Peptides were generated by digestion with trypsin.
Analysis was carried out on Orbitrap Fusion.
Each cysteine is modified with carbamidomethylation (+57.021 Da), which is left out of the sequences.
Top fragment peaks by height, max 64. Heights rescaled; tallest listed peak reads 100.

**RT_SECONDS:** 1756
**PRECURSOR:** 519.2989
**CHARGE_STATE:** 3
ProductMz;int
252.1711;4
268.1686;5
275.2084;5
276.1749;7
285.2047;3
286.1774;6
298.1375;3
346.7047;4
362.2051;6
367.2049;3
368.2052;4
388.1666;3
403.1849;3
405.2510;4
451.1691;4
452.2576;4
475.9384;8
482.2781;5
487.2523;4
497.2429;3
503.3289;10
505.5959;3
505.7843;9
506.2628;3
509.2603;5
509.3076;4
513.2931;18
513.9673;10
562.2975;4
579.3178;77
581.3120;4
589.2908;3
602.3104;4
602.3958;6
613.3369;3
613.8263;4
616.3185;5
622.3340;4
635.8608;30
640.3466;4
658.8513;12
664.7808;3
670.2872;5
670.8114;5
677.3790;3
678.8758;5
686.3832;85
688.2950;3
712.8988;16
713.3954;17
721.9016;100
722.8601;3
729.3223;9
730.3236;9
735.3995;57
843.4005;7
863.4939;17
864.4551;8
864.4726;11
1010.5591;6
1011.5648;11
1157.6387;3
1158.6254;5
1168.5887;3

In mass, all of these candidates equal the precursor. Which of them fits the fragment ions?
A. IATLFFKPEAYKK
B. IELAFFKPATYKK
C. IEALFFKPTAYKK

The answer is A, IATLFFKPEAYKK.

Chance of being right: 99%
Labelled peaks:
y_2 275.2084
b_3 286.1774
PEA internal 298.1375
TLF internal 362.2051
y_6^2 368.2052
y_8^2 505.7843
y_4 509.3076
parent-H2O^3 513.2931
y_9^2 579.3178
PEAYK internal 589.2908
y_10^2 635.8608
y_11-H2O^2 677.3790
y_11^2 686.3832
y_12-H2O^2 712.8988
y_12-NH3^2 713.3954
y_12^2 721.9016
y_6 735.3995
y_7 863.4939
y_8 1010.5591
y_9 1157.6387